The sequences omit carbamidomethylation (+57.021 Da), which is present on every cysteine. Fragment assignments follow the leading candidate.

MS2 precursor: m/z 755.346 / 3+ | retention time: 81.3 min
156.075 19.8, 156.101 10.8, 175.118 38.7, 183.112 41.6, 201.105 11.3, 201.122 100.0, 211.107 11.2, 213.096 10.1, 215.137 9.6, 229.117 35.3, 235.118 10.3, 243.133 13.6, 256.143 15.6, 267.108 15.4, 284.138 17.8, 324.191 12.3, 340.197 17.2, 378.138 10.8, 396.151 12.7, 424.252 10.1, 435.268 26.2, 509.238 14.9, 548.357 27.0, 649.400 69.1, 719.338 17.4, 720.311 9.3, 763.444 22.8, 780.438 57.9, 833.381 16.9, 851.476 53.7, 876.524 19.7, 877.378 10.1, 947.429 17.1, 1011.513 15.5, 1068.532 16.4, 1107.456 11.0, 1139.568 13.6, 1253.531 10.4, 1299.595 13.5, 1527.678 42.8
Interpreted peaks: 201.12 -> a2 | 649.40 -> y5 | 780.44 -> y6 | 851.48 -> y7 | 1527.68 -> y13 | 175.12 -> y1 | 229.12 -> b2 | 548.36 -> y4 | 435.27 -> y3 | 719.34 -> b6-18 | 947.43 -> b8-18 | 1068.53 -> y9 | 1011.51 -> y8 | 267.11 -> internal-EH | 243.13 -> internal-LE | 1139.57 -> y10 | 1299.60 -> y11 | 396.15 -> internal-EEH | 324.19 -> b3-18 | 211.11 -> b2-18 | 1107.46 -> b9-18 | 378.14 -> internal-EEH-18 | 1253.53 -> b11 | 235.12 -> internal-HP | 215.14 -> internal-TL
Candidate: EVLEEHPMCAGCAMTLFIR (confidence 0.99)
Chemical formula: C96H154N26O29S4 | Explained intensity: 73% | Protein: 2-oxoacid:ferredoxin oxidoreductase, beta subunit (forB, A0A0K2G8D4) | Residues: 43-61 | Species: Nitrospira moscoviensis

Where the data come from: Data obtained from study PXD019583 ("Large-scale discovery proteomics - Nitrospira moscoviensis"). The specimen is from Nitrospira moscoviensis. The proteins were cleaved with trypsin. Acquisition was done on Q Exactive.